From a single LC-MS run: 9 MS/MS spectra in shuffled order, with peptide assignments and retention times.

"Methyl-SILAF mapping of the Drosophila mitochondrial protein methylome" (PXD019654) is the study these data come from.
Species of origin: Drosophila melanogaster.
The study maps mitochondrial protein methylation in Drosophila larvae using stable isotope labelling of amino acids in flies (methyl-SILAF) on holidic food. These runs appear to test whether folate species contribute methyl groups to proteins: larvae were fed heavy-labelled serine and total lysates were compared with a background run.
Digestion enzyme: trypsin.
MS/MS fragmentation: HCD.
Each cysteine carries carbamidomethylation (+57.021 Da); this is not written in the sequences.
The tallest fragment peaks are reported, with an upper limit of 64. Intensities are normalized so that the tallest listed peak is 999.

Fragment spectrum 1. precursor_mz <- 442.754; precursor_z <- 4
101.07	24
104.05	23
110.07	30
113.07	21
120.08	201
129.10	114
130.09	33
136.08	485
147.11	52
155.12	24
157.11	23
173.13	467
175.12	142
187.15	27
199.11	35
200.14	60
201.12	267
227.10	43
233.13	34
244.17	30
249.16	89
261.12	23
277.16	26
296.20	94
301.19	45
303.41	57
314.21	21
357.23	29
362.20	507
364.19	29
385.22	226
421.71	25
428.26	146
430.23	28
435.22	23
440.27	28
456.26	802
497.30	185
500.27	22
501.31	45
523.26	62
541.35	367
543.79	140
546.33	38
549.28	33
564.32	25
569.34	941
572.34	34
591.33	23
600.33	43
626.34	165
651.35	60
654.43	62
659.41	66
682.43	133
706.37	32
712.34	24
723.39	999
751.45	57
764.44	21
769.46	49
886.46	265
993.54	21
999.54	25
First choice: RVEAILSIYPEGHKR
ID confidence: 99%
Not ruled out: none
Peak labels: 110.07 H immonium | 136.08 Y immonium | 157.11 y(1)-H2O | 173.13 internal LS-CO | 175.12 y(1) | 199.11 internal PE-CO | 201.12 internal LS | 227.10 internal PE | 233.13 internal YP-CO | 249.16 internal IY-CO | 261.12 internal YP | 277.16 internal IY | 296.20 internal ILS-H2O | 314.21 internal ILS | 357.23 a(3) | 362.20 y(6) 2+ | 364.19 internal SIY | 385.22 b(3) | 428.26 a(4) | 435.22 y(7)-NH3 2+ | 440.27 y(3) | 456.26 b(4) | 497.30 y(4) | 500.27 y(8) 2+ | 541.35 a(5) | 543.79 y(9) 2+ | 549.28 internal PEGHK | 569.34 b(5) | 591.33 y(10)-H2O 2+ | 600.33 y(10) 2+ | 626.34 y(5) | 654.43 a(6) | 682.43 b(6) | 706.37 y(6)-NH3 | 723.39 y(6) | 751.45 b(7)-H2O | 769.46 b(7) | 886.46 y(7) | 999.54 y(8)
Probable second peptide in the scan: FGMGATLSGTMKK, 3+, precursor 443.56. Ions: 147.11 y(1) | 564.32 y(5) | 651.35 y(6) | 764.44 y(7) | 993.54 y(10)
RT: 83.4 min

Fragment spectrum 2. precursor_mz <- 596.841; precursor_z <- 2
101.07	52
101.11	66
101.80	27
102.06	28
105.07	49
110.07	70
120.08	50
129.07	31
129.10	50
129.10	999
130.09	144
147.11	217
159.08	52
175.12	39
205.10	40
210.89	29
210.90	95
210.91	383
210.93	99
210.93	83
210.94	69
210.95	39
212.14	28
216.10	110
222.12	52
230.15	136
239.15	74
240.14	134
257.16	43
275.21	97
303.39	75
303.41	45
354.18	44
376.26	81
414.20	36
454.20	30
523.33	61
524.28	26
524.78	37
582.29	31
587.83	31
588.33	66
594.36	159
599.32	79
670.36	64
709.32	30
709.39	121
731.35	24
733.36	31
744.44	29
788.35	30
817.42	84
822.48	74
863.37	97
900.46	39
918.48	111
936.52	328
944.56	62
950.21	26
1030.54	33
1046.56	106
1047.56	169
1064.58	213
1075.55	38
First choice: KQNLDAFTKK
ID confidence: 99%
Not ruled out: none
Peak labels: 101.07 Q immonium | 101.11 a(1) | 120.08 F immonium | 129.10 y(1)-H2O | 130.09 y(1)-NH3 | 147.11 y(1) | 212.14 internal TK-H2O | 230.15 internal TK | 239.15 b(2)-H2O | 240.14 b(2)-NH3 | 257.16 b(2) | 275.21 y(2) | 354.18 b(3)-NH3 | 376.26 y(3) | 414.20 internal NLDA | 523.33 y(4) | 524.28 y(9)-NH3 2+ | 582.29 b(5)-NH3 | 587.83 precursor-H2O 2+ | 588.33 precursor-NH3 2+ | 594.36 y(5) | 599.32 b(5) | 670.36 b(6) | 709.39 y(6) | 817.42 b(7) | 822.48 y(7) | 900.46 b(8)-H2O | 918.48 b(8) | 936.52 y(8) | 1046.56 b(9) | 1047.56 y(9)-NH3 | 1064.58 y(9)
RT: 53.9 min

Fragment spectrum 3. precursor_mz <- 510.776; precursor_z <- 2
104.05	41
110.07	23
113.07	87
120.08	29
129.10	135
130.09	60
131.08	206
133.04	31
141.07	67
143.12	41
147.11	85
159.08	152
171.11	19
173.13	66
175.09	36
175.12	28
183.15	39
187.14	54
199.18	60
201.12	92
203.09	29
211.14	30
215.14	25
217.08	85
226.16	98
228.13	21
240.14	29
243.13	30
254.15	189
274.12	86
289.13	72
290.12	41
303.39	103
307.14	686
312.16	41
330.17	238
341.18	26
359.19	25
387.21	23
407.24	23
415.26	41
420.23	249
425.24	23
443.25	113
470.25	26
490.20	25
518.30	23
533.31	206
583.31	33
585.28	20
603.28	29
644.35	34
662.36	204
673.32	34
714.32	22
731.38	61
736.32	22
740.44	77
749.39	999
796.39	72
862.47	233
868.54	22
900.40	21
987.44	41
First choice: GTISELICK
ID confidence: 99%
Not ruled out: none
Peak labels: 129.10 y(1)-H2O | 130.09 y(1)-NH3 | 131.08 a(2) | 133.04 C(cam) immonium | 141.07 b(2)-H2O | 147.11 y(1) | 159.08 b(2) | 173.13 internal IS-CO | 187.14 internal TI-CO | 201.12 internal IS | 215.14 internal TI | 217.08 internal SE | 243.13 internal EL | 254.15 b(3)-H2O | 289.13 y(2)-H2O | 290.12 y(2)-NH3 | 307.14 y(2) | 312.16 internal ISE-H2O | 330.17 internal ISE | 341.18 b(4)-H2O | 359.19 b(4) | 387.21 internal LIC | 420.23 y(3) | 443.25 internal ISEL | 533.31 y(4) | 583.31 b(6)-H2O | 644.35 y(5)-H2O | 662.36 y(5) | 731.38 y(6)-H2O | 749.39 y(6) | 862.47 y(7)
Probable second peptide in the scan: MAAVGLSWEDAHSR, 3+, precursor 510.58. Ions: 175.12 y(1) | 203.09 b(2) | 274.12 b(3) | 470.25 y(4) | 585.28 y(5) | 714.32 y(6) | 900.40 y(7) | 987.44 y(8)
RT: 90.0 min

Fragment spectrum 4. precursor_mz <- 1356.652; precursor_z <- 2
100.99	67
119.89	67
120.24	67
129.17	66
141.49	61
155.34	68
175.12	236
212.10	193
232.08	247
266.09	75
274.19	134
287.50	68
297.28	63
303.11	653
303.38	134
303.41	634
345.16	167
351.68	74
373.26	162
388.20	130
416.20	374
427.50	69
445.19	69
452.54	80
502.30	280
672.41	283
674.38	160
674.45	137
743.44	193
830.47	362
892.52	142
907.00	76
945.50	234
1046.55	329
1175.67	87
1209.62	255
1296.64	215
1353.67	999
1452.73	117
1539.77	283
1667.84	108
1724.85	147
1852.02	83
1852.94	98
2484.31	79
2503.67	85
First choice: ACAILNGCQGQSVGSYTDSAGLEVVR
ID confidence: 99%
Not ruled out: none
Peak labels: 175.12 y(1) | 232.08 b(2) | 274.19 y(2) | 303.11 b(3) | 345.16 internal CAI | 373.26 y(3) | 388.20 a(4) | 416.20 b(4) | 445.19 internal LNGC | 502.30 y(4) | 672.41 y(6) | 743.44 y(7) | 830.47 y(8) | 945.50 y(9) | 1046.55 y(10) | 1209.62 y(11) | 1296.64 y(12) | 1353.67 y(13) | 1452.73 y(14) | 1539.77 y(15) | 1667.84 y(16) | 1724.85 y(17)
RT: 106.7 min

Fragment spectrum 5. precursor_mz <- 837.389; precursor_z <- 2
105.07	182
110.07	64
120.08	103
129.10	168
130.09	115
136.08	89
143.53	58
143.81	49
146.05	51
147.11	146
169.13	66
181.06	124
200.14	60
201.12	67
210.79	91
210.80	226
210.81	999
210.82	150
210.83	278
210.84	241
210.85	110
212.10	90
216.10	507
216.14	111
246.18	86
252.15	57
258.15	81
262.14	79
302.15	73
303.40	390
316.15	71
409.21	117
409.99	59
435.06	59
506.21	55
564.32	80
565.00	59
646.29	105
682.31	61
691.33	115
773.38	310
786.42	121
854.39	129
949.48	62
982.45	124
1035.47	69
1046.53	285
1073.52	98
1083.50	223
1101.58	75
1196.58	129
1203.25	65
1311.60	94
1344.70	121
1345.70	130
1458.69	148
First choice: SQFDLTQYEQTDAK
ID confidence: 99%
Not ruled out: none
Peak labels: 120.08 F immonium | 129.10 y(1)-H2O | 130.09 y(1)-NH3 | 136.08 Y immonium | 147.11 y(1) | 200.14 y(2)-H2O | 201.12 y(2)-NH3 | 216.10 b(2) | 316.15 y(3)-NH3 | 691.33 y(6) | 854.39 y(7) | 982.45 y(8) | 1083.50 y(9) | 1196.58 y(10) | 1311.60 y(11) | 1458.69 y(12)
RT: 93.1 min

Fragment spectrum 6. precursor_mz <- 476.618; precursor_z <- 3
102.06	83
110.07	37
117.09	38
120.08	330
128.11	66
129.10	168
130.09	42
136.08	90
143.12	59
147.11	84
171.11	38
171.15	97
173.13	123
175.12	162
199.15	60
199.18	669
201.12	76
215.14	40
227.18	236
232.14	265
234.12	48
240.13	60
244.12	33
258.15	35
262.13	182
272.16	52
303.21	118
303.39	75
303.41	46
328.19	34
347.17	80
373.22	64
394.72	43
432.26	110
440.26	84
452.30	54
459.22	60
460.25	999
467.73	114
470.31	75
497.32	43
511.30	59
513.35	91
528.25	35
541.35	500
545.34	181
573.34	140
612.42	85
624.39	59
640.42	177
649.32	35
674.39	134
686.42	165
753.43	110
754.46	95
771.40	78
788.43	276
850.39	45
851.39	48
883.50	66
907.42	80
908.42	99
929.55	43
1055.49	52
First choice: RLVTAVNEIEKR
ID confidence: 99%
Not ruled out: none
Peak labels: 102.06 E immonium | 175.12 y(1) | 272.16 internal VTA | 303.21 y(2) | 394.72 y(6) 2+ | 432.26 y(3) | 452.30 b(4)-H2O | 470.31 b(4) | 513.35 a(5) | 541.35 b(5) | 545.34 y(4) | 612.42 a(6) | 640.42 b(6) | 674.39 y(5) | 754.46 b(7) | 771.40 y(6)-NH3 | 788.43 y(6) | 883.50 b(8)
RT: 68.4 min

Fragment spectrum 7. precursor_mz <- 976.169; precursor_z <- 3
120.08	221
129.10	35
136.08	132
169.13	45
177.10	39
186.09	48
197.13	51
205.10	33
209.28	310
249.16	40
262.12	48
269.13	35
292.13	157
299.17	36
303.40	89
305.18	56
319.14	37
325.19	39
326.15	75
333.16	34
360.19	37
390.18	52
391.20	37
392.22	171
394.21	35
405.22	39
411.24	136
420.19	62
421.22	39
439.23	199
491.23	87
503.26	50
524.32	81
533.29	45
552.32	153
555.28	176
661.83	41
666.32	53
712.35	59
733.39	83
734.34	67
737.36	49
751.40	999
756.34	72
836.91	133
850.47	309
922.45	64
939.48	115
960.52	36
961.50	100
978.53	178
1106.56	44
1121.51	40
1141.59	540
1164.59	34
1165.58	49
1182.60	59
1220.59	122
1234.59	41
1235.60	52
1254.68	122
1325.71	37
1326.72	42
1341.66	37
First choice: GGPGGIICNIGSVTGFNAIYQVPVYSGTK
ID confidence: 99%
Not ruled out: none
Peak labels: 120.08 F immonium | 129.10 y(1)-H2O | 136.08 Y immonium | 169.13 internal VP-CO | 177.10 internal GF-CO | 186.09 internal NA | 197.13 internal VP | 205.10 internal GF | 262.12 internal FN | 269.13 b(4) | 292.13 internal YQ | 299.17 internal NAI | 305.18 y(3) | 319.14 internal GFN | 325.19 internal QVP | 326.15 b(5) | 333.16 internal FNA | 360.19 internal PVY | 390.18 internal GFNA | 391.20 internal YQV | 392.22 y(4) | 405.22 internal IYQ | 411.24 a(6) | 420.19 internal TGFN | 421.22 b(6)-H2O | 439.23 b(6) | 524.32 a(7) | 552.32 b(7) | 555.28 y(5) | 712.35 b(8) | 733.39 y(7)-H2O | 751.40 y(7) | 850.47 y(8) | 922.45 b(10)-NH3 | 939.48 b(10) | 960.52 y(9)-H2O | 961.50 y(9)-NH3 | 978.53 y(9) | 1141.59 y(10) | 1164.59 b(13)-H2O | 1165.58 b(13)-NH3 | 1182.60 b(13) | 1254.68 y(11) | 1325.71 y(12) | 1326.72 y(12) isotope
RT: 138.3 min

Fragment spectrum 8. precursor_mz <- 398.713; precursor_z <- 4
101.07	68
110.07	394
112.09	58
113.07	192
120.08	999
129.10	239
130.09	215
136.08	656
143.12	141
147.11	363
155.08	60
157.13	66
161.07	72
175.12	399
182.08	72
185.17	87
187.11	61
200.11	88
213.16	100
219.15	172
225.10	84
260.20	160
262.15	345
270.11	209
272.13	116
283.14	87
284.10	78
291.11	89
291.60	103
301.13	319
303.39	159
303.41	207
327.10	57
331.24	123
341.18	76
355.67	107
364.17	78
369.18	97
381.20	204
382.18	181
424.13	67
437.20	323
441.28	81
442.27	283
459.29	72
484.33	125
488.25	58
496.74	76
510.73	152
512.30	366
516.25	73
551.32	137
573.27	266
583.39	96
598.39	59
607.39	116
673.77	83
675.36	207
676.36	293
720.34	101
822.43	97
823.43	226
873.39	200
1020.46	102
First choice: YHVDRSDFLQALK
ID confidence: 99%
Not ruled out: none
Peak labels: 101.07 Q immonium | 110.07 H immonium | 112.09 R-NH3 immonium | 120.08 F immonium | 129.10 y(1)-H2O | 130.09 y(1)-NH3 | 136.08 Y immonium | 147.11 y(1) | 260.20 y(2) | 301.13 b(2) | 331.24 y(3) | 437.20 b(7) 2+ | 441.28 y(4)-H2O | 442.27 y(4)-NH3 | 459.29 y(4) | 510.73 b(8) 2+ | 873.39 b(7) | 1020.46 b(8)
RT: 100.0 min

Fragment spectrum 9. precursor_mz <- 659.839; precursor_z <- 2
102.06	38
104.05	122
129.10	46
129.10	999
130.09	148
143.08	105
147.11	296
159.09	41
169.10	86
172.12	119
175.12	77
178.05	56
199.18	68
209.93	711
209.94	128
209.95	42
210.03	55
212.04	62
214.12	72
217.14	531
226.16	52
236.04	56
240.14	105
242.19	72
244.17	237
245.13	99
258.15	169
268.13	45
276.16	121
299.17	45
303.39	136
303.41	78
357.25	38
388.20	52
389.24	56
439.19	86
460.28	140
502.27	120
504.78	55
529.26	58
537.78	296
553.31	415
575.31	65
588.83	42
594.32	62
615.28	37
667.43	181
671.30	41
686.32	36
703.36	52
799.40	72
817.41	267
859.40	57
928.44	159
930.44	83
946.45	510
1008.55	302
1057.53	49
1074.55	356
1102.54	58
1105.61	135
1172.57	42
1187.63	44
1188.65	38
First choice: MLKENQDALEK
ID confidence: 99%
Not ruled out: none
Peak labels: 102.06 E immonium | 104.05 M immonium | 129.10 y(1)-H2O | 130.09 y(1)-NH3 | 147.11 y(1) | 217.14 a(2) | 242.19 internal LK | 245.13 b(2) | 258.15 y(2)-H2O | 276.16 y(2) | 389.24 y(3) | 460.28 y(4) | 502.27 b(4) | 529.26 y(9)-NH3 2+ | 537.78 y(9) 2+ | 575.31 y(5) | 594.32 y(10) 2+ | 703.36 y(6) | 799.40 y(7)-H2O | 817.41 y(7) | 859.40 b(7) | 928.44 y(8)-H2O | 930.44 b(8) | 946.45 y(8) | 1074.55 y(9) | 1172.57 b(10) | 1187.63 y(10)
RT: 56.0 min